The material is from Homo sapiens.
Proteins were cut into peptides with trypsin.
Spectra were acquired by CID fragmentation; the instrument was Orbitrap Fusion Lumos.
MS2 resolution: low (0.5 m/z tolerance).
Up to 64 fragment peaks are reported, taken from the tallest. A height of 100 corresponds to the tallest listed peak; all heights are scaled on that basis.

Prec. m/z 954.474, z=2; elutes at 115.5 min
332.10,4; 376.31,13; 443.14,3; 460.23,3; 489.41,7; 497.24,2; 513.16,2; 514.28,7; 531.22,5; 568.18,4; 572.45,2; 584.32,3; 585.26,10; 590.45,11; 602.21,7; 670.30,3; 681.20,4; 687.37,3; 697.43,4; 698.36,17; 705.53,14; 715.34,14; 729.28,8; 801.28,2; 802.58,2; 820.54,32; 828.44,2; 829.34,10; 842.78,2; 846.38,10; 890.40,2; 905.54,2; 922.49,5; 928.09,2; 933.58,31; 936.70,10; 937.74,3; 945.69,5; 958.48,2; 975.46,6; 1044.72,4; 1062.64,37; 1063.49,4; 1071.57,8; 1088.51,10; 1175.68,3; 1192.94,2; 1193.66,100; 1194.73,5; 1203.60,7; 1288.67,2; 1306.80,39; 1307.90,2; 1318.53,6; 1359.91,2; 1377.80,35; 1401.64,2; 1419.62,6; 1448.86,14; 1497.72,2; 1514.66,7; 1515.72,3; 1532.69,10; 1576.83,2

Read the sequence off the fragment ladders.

For the precursor at m/z 954.474 in charge state 2+, the neutral mass is 1906.933 Da.

y ladder, starting at 19.018 for water plus a proton, read from the C-terminus:
y1 376.31: +357.29 = K(+229.16)
y2 489.41: +113.10 = L/I
y3 590.45: +101.04 = T
y4 705.53: +115.08 = D
y5 820.54: +115.01 = D
y6 933.58: +113.04 = L/I
y7 1062.64: +129.06 = E
y8 1193.66: +131.02 = M
y9 1306.80: +113.14 = L/I
y10 1377.80: +71.00 = A
y11 1448.86: +71.06 = A
Spacing between the final y ion and MH+: 459.08 = a gap, left open

b series | from N-terminus | start H+ (1.007):
b 332.10: +331.09 = a gap, left open
b 460.23: +128.13 = Q
b 531.22: +70.99 = A
b 602.21: +70.99 = A
b 715.34: +113.13 = L/I
b 846.38: +131.04 = M
b 975.46: +129.08 = E
b 1088.51: +113.05 = L/I
b 1203.60: +115.09 = D
b 1318.53: +114.93 = D
b 1419.62: +101.09 = T
b 1532.69: +113.07 = L/I
Delta (MH+ - H2O - last b): 357.24 = K(+229.16)

From these steps alone: [gap 331.09]QAALMELDDTLK(tmt). Leu and Ile weigh the same, so both are written L.

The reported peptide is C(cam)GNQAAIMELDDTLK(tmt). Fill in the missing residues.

Gap 331.09 -> C(cam)GN (331.095)
The peptide's calculated mass is 1906.933 Da.

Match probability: 99%
What each peak is:
- y8, 1193.66
- y9, 1306.80
- y7, 1062.64
- y10, 1377.80
- y5, 820.54
- y6, 933.58
- b7-NH3, 698.36
- y11, 1448.86
- b7, 715.34
- y4, 705.53
- y1, 376.31
- y3, 590.45
- b6-NH3, 585.26
- b8-NH3, 829.34
- b14, 1532.69
- b10, 1088.51
- b8, 846.38
- b10-NH3, 1071.57
- b14-H2O, 1514.66
- y2, 489.41
- b6, 602.21
- b5-NH3, 514.28
- b11, 1203.60
- b9, 975.46
- b12, 1318.53
- b13, 1419.62
- y8+i, 1194.73
- parent-H2O²⁺, 945.69
- b5, 531.22
- y7-H2O, 1044.72
- b7-H2O, 697.43
- y7+i, 1063.49
- b3, 332.10
- b4, 460.23
- y8-H2O, 1175.68
- b4-NH3, 443.14
- b6-H2O, 584.32
- y9-H2O, 1288.67
- y5-H2O, 802.58
- b9-NH3, 958.48
- y9+i, 1307.90
- y3-H2O, 572.45
- b13-H2O, 1401.64
- b8-H2O, 828.44